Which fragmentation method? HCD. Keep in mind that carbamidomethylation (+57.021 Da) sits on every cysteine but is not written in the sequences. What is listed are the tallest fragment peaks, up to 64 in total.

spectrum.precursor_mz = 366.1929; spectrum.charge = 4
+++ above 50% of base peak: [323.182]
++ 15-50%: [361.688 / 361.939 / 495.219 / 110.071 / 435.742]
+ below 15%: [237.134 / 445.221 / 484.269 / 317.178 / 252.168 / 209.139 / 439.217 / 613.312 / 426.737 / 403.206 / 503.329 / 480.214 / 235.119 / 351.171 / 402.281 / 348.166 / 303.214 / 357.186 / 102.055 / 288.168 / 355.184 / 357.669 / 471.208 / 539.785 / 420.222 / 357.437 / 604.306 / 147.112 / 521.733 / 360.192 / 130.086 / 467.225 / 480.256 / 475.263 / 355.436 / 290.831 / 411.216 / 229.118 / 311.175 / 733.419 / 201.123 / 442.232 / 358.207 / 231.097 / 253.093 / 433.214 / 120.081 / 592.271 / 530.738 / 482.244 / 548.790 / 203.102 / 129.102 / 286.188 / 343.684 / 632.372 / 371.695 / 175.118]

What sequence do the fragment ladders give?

The precursor, m/z 366.1929 with charge state 4+, has neutral mass 1460.742 Da.

y fragments, read from the C-terminus, starting with one water and one proton (19.018):
y1 147.112: +128.094 = K
y2 303.214: +156.102 = R
y3 402.281: +99.067 = V
y4 503.329: +101.048 = T
y5 632.372: +129.043 = E
y6 733.419: +101.047 = T
Difference between MH+ and the last y ion: 728.33 = a gap, left open

b ladder, starting at 1.007 for a proton, read from the N-terminus:
b2 237.134: +236.127 = a gap that may be H + V (this step gives no order)
b4 495.219: +258.085 = a gap consistent with E + E
b5 592.271: +97.052 = P

Joining the ladders at b 592.271 and y 733.419: 137.07 = H

The steps fix <gap 236.127><gap 258.085>PHTETVRK, where a mass stands for residues that they leave open.

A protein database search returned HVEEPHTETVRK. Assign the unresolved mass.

236.127 Da is HV, whose residues add up to 236.127.
258.085 Da is EE, whose residues add up to 258.085.
Its calculated mass is 1460.737 Da, and the precursor gives 1460.742.

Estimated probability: 99%
Fragment matches:
| m/z | ion |
|---|---|
| 102.06 | immonium E |
| 110.07 | immonium H |
| 129.10 | y1-H2O |
| 130.09 | y1-NH3 |
| 147.11 | y1 |
| 201.12 | internal TV |
| 203.10 | internal TE-CO |
| 209.14 | a2 |
| 229.12 | internal VE |
| 231.10 | internal TE |
| 235.12 | internal PH |
| 237.13 | b2 |
| 252.17 | y4^2 |
| 286.19 | y2-NH3 |
| 290.83 | y7^3 |
| 303.21 | y2 |
| 323.18 | y8^3 |
| 348.17 | b3-H2O |
| 358.21 | y6-H2O^2 |
| 361.69 | p-H2O^4 |
| 361.94 | p-H2O^4 iso1 |
| 402.28 | y3 |
| 426.74 | y7-H2O^2 |
| 435.74 | y7^2 |
| 439.22 | b11^3 |
| 442.23 | y11^3 |
| 467.23 | a4 |
| 471.21 | b8-H2O^2 |
| 475.26 | y8-H2O^2 |
| 480.21 | b8^2 |
| 484.27 | y8^2 |
| 495.22 | b4 |
| 503.33 | y4 |
| 521.73 | b9-H2O^2 |
| 530.74 | b9^2 |
| 539.79 | y9-H2O^2 |
| 548.79 | y9^2 |
| 592.27 | b5 |
| 604.31 | y10-H2O^2 |
| 613.31 | y10^2 |
| 632.37 | y5 |
| 733.42 | y6 |